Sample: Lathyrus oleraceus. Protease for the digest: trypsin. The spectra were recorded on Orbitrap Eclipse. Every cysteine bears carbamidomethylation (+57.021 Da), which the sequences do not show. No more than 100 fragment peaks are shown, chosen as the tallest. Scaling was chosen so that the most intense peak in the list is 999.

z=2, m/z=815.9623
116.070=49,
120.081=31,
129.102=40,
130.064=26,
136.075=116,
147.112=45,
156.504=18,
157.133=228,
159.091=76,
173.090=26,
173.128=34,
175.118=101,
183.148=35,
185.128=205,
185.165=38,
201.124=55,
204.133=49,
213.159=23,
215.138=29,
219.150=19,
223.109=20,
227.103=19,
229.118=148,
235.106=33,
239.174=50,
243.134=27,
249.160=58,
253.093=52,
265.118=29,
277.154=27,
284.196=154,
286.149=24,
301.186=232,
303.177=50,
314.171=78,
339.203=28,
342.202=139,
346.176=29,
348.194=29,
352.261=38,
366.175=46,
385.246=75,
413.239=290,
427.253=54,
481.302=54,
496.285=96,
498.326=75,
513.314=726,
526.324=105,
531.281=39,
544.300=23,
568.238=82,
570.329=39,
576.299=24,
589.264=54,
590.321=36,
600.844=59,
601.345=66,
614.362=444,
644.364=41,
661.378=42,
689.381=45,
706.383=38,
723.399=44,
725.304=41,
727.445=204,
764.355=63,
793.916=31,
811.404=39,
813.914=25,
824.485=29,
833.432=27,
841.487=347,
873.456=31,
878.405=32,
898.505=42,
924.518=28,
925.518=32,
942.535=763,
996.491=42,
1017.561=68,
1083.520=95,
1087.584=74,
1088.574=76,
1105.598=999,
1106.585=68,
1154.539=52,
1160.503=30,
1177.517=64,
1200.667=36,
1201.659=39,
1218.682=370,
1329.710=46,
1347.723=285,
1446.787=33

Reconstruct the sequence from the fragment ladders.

Precursor: m/z 815.9623; charge: 2+; neutral mass: 1629.910 Da.

y series, C-terminal residue first, counted from water plus a proton (19.018):
y1 175.118: +156.100 = R
y2 303.177: +128.059 = Q
y4 513.314: +210.137 = perhaps L/I + P (order unknown)
y5 614.362: +101.048 = T
y6 727.445: +113.083 = L/I
y7 841.487: +114.042 = N
y8 942.535: +101.048 = T
y9 1105.598: +163.063 = Y
y10 1218.682: +113.084 = L/I
y11 1347.723: +129.041 = E
y12 1446.787: +99.064 = V
Remaining mass between the last y ion and MH+: 184.13 = perhaps A + L/I (order unknown)

For the b series, read from the N-terminus and start from a proton (1.007):
b2 185.128: +184.121 = perhaps A + L/I (order unknown)
b3 284.196: +99.068 = V
b4 413.239: +129.043 = E
b5 526.324: +113.085 = L/I
b6 689.381: +163.057 = Y
b ion 1017.561: +328.180 = a stretch of undetermined residues

Putting the steps together: [gap 184.121]VELYTNLT[gap 210.137]QR. This is not a full sequence. Mass does not tell L from I, so L stands for either.

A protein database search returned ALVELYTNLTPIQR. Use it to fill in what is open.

184.121 = AL (calculated 184.121)
210.137 = PI (calculated 210.137)
Peptide mass: 1629.909 Da (calculated).

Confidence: firm
Peak labels:
m/z 1105.598: y9
m/z 942.535: y8
m/z 513.314: y4
m/z 614.362: y5
m/z 1218.682: y10
m/z 841.487: y7
m/z 413.239: b4
m/z 1347.723: y11
m/z 157.133: a2
m/z 185.128: b2
m/z 727.445: y6
m/z 284.196: b3
m/z 229.118: int VE
m/z 342.202: int LVE
m/z 136.075: imm. Y
m/z 526.324: b5
m/z 175.118: y1
m/z 496.285: y4-17
m/z 1088.574: y9-17
m/z 385.246: a4
m/z 498.326: a5
m/z 1087.584: y9-18
m/z 1017.561: b9
m/z 601.345: y10-18^2+ isotope
m/z 600.844: y10-18^2+
m/z 249.160: int LY-28
m/z 201.124: int VE-28
m/z 303.177: y2
m/z 1329.710: y11-18
m/z 689.381: b6
m/z 1201.659: y10-17
m/z 185.165: int LV-28
m/z 1200.667: y10-18
m/z 1446.787: y12
m/z 925.518: y8-18 isotope
m/z 265.118: int YT
m/z 215.138: int LT
m/z 339.203: int PIQ
m/z 924.518: y8-18
m/z 243.134: int EL
m/z 277.154: int LY
m/z 286.149: y2-17
m/z 213.159: int LV
m/z 544.300: y9-18^2+